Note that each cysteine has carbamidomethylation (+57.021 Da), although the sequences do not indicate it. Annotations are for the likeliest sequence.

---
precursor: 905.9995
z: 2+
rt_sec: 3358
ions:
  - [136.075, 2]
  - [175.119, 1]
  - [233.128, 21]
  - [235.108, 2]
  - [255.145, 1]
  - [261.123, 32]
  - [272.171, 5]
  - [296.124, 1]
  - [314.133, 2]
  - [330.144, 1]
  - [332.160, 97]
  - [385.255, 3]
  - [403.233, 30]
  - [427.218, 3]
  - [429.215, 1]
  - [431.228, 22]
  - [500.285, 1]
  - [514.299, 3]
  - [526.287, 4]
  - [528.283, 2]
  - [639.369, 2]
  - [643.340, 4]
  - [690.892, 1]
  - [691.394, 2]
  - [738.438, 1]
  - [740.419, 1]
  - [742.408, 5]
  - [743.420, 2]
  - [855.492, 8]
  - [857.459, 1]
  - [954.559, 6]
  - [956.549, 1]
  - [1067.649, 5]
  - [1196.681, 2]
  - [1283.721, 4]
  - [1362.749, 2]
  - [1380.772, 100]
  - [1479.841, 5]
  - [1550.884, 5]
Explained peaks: 175.119 y1 +R, 272.171 y2 +P, 385.255 y3 +I, 514.299 y4 +E, 643.340 y5 +E, 742.408 y6 +V, 855.492 y7 +L, 954.559 y8 +V, 1067.649 y9 +L, 1196.681 y10 +E, 1283.721 y11 +S, 1380.772 y12 +P, 690.892 y12++, 1479.841 y13 +V, 740.419 y13++, 1550.884 y14 +A, 261.123 b2 +PY, 332.160 b3 +A, 431.228 b4 +V, 528.283 b5 +P, 255.145 y2-NH3, 1362.749 y12-H2O, 233.128 a2, 403.233 a4, 500.285 a5, 235.108 int(YA), 296.124 int(PSE-H2O), 314.133 int(PSE), 427.218 int(PSEL), 526.287 int(PSELV), 639.369 int(PSELVL), 136.075 Y immonium, 691.394 y12++ isotope
Top candidate: PYAVPSELVLVEEIPR
P(correct): 99%
Runners-up: none in contention
Matched intensity: 98%
Cleavages seen: 14 of 15
Organism: Homo sapiens
Measured neutral mass: 1809.984 Da

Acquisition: The specimen is from Homo sapiens. Fragmented by HCD.